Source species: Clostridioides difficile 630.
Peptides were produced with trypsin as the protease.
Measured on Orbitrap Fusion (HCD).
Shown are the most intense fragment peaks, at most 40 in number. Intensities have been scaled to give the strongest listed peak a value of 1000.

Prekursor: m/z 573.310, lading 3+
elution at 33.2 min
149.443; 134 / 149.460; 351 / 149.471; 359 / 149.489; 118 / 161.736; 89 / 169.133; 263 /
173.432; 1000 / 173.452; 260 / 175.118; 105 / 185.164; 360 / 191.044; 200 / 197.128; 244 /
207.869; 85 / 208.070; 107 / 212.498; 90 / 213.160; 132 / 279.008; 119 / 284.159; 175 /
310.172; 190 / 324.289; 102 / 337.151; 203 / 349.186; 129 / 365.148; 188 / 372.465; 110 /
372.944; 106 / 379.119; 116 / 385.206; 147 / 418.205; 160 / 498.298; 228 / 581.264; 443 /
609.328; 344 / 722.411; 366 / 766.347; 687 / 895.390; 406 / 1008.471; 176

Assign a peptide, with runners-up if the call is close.
VLPVSTLLEGQYNER
Probability: 99%

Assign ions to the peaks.
175.118 [y1]; 185.164 [a2]; 213.160 [b2]; 284.159 [internal PVS]; 385.206 [internal PVST]; 418.205 [y3]; 581.264 [y4]; 766.347 [y6]; 895.390 [y7]; 1008.471 [y8]

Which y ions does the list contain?
y1, y3, y4, y6, y7 and y8.

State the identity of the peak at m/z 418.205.
The peak at m/z 418.205 belongs to y3, i.e. the last 3 residues (NER), charge 1+.